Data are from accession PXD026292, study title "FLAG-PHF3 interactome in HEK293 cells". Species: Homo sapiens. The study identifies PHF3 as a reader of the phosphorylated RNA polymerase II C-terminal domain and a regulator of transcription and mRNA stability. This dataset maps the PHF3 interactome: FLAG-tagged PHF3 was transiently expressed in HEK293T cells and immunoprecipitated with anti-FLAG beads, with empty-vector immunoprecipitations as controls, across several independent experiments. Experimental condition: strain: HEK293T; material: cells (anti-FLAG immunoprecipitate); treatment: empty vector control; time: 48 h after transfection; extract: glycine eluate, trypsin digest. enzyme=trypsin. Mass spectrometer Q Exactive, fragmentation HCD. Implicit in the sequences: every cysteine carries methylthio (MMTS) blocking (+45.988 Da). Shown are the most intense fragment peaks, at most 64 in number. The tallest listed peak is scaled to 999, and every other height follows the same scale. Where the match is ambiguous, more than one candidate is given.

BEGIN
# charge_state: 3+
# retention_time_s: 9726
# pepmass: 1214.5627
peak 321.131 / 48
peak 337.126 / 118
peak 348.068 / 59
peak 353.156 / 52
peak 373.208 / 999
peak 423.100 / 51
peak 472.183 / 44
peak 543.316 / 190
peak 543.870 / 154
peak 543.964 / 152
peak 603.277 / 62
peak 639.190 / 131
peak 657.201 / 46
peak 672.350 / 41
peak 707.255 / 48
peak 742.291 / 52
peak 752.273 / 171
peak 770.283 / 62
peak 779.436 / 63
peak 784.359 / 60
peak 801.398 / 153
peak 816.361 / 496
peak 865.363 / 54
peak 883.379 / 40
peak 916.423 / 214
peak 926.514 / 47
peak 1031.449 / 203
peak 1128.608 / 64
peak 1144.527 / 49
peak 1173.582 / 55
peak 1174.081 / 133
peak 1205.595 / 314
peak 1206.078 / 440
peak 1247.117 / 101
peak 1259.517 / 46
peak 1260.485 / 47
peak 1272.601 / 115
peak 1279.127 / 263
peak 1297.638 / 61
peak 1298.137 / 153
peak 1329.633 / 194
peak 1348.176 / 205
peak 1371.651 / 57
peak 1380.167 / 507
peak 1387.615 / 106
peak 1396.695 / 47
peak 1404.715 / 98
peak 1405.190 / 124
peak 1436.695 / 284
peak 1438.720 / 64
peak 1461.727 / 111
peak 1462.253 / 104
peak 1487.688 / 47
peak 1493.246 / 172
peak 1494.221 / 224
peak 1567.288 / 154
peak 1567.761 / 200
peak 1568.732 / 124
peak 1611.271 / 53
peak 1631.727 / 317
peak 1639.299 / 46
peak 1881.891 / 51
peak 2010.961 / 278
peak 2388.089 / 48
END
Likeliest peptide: CSEGSFLLTTFPRPVTVEPM[+15.9949]DQLDDEEGLPEK
Reliability: very high
Lower-ranked matches: n/a
Modified residues: oxidation on M20
Elemental formula: C157H245N37O56S3
Mass error: +1.1 ppm
Share of listed intensity explained: 67%
Bonds covered: 18 of 31
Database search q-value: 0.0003
Protein: Non-POU domain-containing octamer-binding protein (NONO, Q15233)
Measured neutral mass: 3640.666 Da
Order taken from the database: C1-G4, S5-F6, P12-V17, P19-M20, G28-L29, P30-K32
Assignments:
* 373.208 = y3 +PEK
* 543.316 = y5 +GL
* 672.350 = y6 +E
* 801.398 = y7 +E
* 916.423 = y8 +D
* 1031.449 = y9 +D
* 1144.527 = y10 +L
* 1272.601 = y11 +Q
* 1387.615 = y12 +D
* 1631.727 = y14 +PM[+15.9949]
* 816.361 = y14²⁺
* 1205.595 = y21²⁺
* 1279.127 = y22²⁺ +F
* 1329.633 = y23²⁺ +T
* 1380.167 = y24²⁺ +T
* 1436.695 = y25²⁺ +L
* 1493.246 = y26²⁺ +L
* 423.100 = b4
* 657.201 = b6 +SF
* 770.283 = b7 +L
* 883.379 = b8 +L
* 1881.891 = b17
* 2010.961 = b18 +E
* 784.359 = y7-NH3
* 1173.582 = y21-CH4SO²⁺
* 1247.117 = y22-CH4SO²⁺
* 1297.638 = y23-CH4SO²⁺
* 1371.651 = y24-NH3²⁺
* 348.068 = b3-H2O
* 639.190 = b6-H2O
* 752.273 = b7-H2O
* 865.363 = b8-H2O
* 742.291 = a7
* 1174.081 = y21-CH4SO²⁺ 13C
* 1298.137 = y23-CH4SO²⁺ 13C